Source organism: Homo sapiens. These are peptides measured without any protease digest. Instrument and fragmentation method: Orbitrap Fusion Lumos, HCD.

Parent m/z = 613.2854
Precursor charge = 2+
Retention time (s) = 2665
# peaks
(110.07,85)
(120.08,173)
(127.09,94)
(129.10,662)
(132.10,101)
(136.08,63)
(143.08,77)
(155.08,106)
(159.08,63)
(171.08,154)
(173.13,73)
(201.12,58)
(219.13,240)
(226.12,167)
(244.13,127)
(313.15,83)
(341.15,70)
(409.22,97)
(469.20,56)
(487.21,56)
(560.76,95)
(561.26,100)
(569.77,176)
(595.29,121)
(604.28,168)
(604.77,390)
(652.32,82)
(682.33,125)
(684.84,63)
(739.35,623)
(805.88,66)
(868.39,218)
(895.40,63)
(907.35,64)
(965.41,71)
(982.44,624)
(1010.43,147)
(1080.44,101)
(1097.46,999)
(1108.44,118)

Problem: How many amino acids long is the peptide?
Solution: Residue count: 10.

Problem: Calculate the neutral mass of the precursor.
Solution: 1224.556 Da, found by subtracting 1.00728 from the m/z and multiplying the difference by 2.

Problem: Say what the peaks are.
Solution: 409.22 (y3), 595.29 (y4), 682.33 (y5), 739.35 (y6), 868.39 (y7), 982.44 (y8), 1097.46 (y9), 244.13 (b2), 487.21 (b4), 560.76 (b9^2+), 965.41 (y8-17), 1080.44 (y9-17), 226.12 (b2-18), 341.15 (b3-17), 469.20 (b4-18), 604.28 (precursor-18^2+), 604.77 (precursor-17^2+), 120.08 (immonium F), 561.26 (b9^2+ isotope)

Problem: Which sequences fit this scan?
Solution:
1. KDNEGSWFRS | firm, 99%

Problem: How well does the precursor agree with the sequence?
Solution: Calc. m/z 613.2835, error +3.2 ppm.